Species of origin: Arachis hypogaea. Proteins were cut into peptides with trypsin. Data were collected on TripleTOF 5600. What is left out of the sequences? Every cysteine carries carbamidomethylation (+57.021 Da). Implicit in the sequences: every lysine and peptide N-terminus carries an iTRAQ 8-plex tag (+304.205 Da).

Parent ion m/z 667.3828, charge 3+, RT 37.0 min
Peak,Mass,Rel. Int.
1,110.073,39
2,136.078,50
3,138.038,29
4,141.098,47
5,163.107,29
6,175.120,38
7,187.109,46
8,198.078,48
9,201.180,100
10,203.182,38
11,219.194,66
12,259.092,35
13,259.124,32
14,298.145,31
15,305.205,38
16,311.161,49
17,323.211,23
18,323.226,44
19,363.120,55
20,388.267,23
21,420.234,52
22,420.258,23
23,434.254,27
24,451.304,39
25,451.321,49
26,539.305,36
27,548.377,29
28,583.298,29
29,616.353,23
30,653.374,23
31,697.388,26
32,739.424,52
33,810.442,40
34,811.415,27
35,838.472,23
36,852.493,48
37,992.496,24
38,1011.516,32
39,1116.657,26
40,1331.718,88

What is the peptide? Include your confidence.
DYIDISIAVGTPK (prob. 99%)

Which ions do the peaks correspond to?
Imm-Y (136.078), b1 (420.234), y1 (451.321), y2 (548.377), b2 (583.298), b4 (811.415), b6 (1011.516)

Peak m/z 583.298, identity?
The ion b2 accounts for m/z 583.298: the first 2 residues (DY), charge 1+.